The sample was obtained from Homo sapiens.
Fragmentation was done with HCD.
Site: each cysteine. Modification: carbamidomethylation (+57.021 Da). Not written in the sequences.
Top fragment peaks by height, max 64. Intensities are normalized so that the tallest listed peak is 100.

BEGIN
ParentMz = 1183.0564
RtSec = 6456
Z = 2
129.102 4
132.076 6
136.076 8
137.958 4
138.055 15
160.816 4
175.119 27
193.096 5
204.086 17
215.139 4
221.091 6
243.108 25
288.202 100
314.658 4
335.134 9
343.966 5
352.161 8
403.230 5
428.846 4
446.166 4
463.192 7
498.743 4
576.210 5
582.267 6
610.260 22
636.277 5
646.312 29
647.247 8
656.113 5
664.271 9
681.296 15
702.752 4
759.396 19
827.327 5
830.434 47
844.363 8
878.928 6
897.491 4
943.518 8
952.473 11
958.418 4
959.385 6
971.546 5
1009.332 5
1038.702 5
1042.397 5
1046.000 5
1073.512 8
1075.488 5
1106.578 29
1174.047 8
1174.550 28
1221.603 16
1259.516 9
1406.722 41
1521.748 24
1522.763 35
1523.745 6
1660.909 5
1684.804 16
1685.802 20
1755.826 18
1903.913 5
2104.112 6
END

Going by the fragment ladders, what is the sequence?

Precursor neutral mass is 2364.098 Da (m/z 1183.0564, charge state 2+).

y series | from C-terminus | start H2O + H+ (19.018):
y1 175.119: +156.101 = R
y2 288.202: +113.083 = L/I
y3 403.230: +115.028 = D
y5 646.312: +243.082 = a gap that may be D + Q, or E + N, or G + W (this step gives no order)
y6 759.396: +113.084 = L/I
y7 830.434: +71.038 = A
y8 943.518: +113.084 = L/I
y9 1106.578: +163.060 = Y
y10 1221.603: +115.025 = D
y12 1406.722: +185.119 = a gap that may be G + K (this step gives no order)
y13 1521.748: +115.026 = D
y14 1684.804: +163.056 = Y
Subtract the last y ion from the whole peptide (MH+): 680.30 = an unassigned stretch

Here is the b series, read from the N-terminus and starting from a proton (1.007):
b2 221.091: +220.084 = a gap that may be G + Y (this step gives no order)
b3 335.134: +114.043 = N
b4 463.192: +128.058 = Q
b5 610.260: +147.068 = F
b6 681.296: +71.036 = A
b7 844.363: +163.067 = Y
b8 959.385: +115.022 = D
b? 1259.516: +300.131 = a gap that may be H + Y, or N + W (this step gives no order)

These steps get as far as [gap 220.084]NQFAYD[gap 185.119]DYLAL[gap 243.082]DLR, leaving the gaps open. L = Leu or Ile.

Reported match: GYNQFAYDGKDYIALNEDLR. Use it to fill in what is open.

Gap 220.084 -> GY (220.085)
Gap 185.119 -> GK (185.116)
Gap 243.082 -> NE (243.086)
The peptide's calculated mass is 2364.102 Da.

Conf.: 99%
Annotation:
m/z 175.12: y1
m/z 288.20: y2
m/z 403.23: y3
m/z 646.31: y5
m/z 759.40: y6
m/z 830.43: y7
m/z 943.52: y8
m/z 1106.58: y9
m/z 1221.60: y10
m/z 1406.72: y12
m/z 1521.75: y13
m/z 1684.80: y14
m/z 221.09: b2
m/z 335.13: b3
m/z 463.19: b4
m/z 610.26: b5
m/z 681.30: b6
m/z 844.36: b7
m/z 959.39: b8
m/z 1259.52: b11
m/z 446.17: b4-NH3
m/z 664.27: b6-NH3
m/z 827.33: b7-NH3
m/z 193.10: a2
m/z 582.27: a5
m/z 1174.05: parent-H2O²⁺
m/z 1174.55: parent-NH3²⁺
m/z 243.11: internal NQ
m/z 136.08: Y immonium
m/z 1522.76: y13 13C
m/z 1685.80: y14 13C